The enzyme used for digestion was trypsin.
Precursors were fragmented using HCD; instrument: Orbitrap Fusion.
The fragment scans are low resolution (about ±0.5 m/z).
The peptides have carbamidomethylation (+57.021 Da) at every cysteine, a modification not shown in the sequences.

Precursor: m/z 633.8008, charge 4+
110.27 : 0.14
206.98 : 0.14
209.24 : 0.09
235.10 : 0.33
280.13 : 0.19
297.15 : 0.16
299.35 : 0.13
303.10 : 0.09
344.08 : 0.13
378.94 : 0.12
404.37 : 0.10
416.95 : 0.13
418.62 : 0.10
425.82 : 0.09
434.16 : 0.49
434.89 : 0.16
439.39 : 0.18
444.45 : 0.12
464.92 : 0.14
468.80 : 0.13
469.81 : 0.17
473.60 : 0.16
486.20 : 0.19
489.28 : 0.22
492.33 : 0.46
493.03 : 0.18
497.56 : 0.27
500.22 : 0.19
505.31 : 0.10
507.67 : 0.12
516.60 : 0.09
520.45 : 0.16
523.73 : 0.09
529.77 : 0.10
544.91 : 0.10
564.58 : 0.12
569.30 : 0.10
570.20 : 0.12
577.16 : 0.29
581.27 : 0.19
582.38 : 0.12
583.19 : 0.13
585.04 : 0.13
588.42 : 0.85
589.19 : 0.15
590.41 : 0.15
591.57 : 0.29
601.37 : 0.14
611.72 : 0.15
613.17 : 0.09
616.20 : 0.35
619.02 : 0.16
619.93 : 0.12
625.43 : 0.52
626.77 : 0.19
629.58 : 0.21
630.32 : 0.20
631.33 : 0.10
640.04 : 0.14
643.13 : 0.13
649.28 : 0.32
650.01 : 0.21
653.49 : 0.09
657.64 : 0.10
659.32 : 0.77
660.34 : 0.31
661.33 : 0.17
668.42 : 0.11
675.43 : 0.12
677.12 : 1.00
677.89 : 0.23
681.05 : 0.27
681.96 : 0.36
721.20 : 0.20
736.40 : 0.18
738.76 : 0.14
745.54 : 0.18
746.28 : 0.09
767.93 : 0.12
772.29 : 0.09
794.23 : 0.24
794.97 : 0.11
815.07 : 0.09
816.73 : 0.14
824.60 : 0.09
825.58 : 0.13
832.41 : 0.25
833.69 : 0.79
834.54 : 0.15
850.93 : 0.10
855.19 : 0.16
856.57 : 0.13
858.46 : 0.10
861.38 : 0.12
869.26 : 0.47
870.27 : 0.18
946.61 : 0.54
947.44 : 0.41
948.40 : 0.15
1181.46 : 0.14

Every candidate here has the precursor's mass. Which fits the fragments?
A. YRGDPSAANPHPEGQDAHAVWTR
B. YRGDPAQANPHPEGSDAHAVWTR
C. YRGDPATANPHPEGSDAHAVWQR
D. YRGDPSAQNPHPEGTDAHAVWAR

Answer: C
Matched ions (b and y): 9 for A, 13 for B, 26 for C and 10 for D.

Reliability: firm, 99%
Labelled peaks:
- 489.28: y3
- 588.42: y4
- 659.32: y5
- 434.16: y7(2+)
- 677.12: y12(2+)
- 745.54: y13(2+)
- 794.23: y14(2+)
- 850.93: y15(2+)
- 492.33: b4
- 832.41: b8
- 416.95: b8(2+)
- 946.61: b9
- 833.69: b16(2+)
- 869.26: b17(2+)
- 649.28: b19(3+)
- 681.96: b20(3+)
- 303.10: y2 or b2-NH3
- 625.43: b18(3+) or y17(3+)
- 629.58: p-H2O(4+)
- 110.27: imm. H
- 947.44: b9 isotope